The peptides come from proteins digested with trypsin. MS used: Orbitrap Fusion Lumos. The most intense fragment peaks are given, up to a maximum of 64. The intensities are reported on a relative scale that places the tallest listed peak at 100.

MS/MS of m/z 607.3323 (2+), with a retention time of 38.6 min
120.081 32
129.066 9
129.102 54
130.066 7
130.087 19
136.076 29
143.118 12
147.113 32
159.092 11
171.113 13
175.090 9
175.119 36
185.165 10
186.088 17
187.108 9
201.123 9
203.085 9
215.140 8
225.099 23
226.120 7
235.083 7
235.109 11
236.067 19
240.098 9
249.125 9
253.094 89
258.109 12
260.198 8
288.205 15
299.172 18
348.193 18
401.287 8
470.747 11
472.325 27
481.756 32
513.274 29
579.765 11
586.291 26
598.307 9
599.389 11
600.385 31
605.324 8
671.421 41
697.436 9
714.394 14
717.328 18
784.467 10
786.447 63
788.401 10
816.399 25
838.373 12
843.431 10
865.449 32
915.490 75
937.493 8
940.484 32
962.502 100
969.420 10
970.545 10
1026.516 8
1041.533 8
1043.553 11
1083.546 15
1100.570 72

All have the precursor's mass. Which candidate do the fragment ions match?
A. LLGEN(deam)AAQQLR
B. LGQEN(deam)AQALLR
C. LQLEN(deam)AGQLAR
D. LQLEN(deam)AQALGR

B, which is LGQEN(deam)AQALLR. Count of matched b and y ions: 3 for A, 12 for B, 2 for C and 2 for D.

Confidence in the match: confident, 99%
Marked peaks: {"y1": 175.119, "y2": 288.205, "y3": 401.287, "y4": 472.325, "y5": 600.385, "y6": 671.421, "y7": 786.447, "y8": 915.490, "y9": 1043.553, "y10": 1100.570, "b2": 171.113, "b3": 299.172, "y9-NH3": 1026.516, "y9-H2O^2": 513.274, "y10-NH3": 1083.546, "a2": 143.118}